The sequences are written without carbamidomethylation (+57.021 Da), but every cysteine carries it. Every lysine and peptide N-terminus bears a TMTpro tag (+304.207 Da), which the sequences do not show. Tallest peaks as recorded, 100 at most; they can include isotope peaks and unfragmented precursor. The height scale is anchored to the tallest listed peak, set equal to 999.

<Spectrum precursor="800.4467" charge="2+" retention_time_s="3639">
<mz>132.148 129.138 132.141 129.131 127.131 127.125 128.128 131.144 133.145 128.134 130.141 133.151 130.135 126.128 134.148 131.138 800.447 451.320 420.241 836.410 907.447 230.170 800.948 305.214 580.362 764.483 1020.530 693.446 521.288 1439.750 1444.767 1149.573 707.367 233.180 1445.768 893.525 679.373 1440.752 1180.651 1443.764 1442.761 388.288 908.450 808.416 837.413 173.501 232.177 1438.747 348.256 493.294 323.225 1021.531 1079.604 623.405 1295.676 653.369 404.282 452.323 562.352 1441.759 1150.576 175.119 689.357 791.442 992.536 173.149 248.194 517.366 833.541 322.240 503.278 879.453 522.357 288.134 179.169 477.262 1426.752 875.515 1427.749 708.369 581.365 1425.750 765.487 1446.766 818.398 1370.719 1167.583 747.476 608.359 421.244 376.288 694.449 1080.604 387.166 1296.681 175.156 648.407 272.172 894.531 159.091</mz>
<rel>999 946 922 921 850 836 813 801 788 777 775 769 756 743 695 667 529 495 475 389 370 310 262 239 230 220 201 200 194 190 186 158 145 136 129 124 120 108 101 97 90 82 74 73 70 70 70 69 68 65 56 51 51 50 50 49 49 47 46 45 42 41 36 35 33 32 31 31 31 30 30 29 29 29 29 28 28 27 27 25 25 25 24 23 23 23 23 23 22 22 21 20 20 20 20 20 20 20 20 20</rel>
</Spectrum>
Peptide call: DTWEALEK (near certain)
Modifications: only the fixed ones; Formula: C60[13C]14H116N12[15N]4O22; Calculated monoisotopic mass: 1598.8801 Da; Error: -0.8 ppm; Share of listed intensity explained: 88%; Cleavages seen: 7 of 7; Order not fixed by the main ion series: none
Interpreted peaks: reporter 132.148, reporter 129.138, reporter 132.141, reporter 129.131, reporter 127.131, reporter 127.125, reporter 128.128, reporter 131.144, reporter 133.145, reporter 128.134, reporter 130.141, reporter 133.151, reporter 130.135, reporter 126.128, reporter 134.148, reporter 131.138, precursor^2 800.447, y1 451.320, b1 420.241, b4 836.410, b5 907.447, precursor^2 isotope 800.948, cleaved tag 305.214, y2 580.362, y4 764.483, b6 1020.530, y3 693.446, b2 521.288, b7 1149.573, b3 707.367, y5 893.525, a3 679.373, y7 1180.651, b5 isotope 908.450, a4 808.416, b4 isotope 837.413, a2 493.294, b6 isotope 1021.531, y6 1079.604, y1 isotope 452.323, y2-H2O 562.352, b7 isotope 1150.576, b3-H2O 689.357, precursor-H2O^2 791.442, a6 992.536, b2-H2O 503.278, a5 879.453, int. TW 288.134, y5-H2O 875.515, b3 isotope 708.369, y2 isotope 581.365, y4 isotope 765.487, b4-H2O 818.398, b1 isotope 421.244, y3 isotope 694.449, y6 isotope 1080.604, int. WEA 387.166, y5 isotope 894.531, imm(W) 159.091

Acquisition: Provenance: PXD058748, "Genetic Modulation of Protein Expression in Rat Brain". Taxon: Rattus norvegicus. Sample details: material: whole brain. The digesting enzyme was trypsin. Data were collected with HCD fragmentation on Orbitrap Fusion.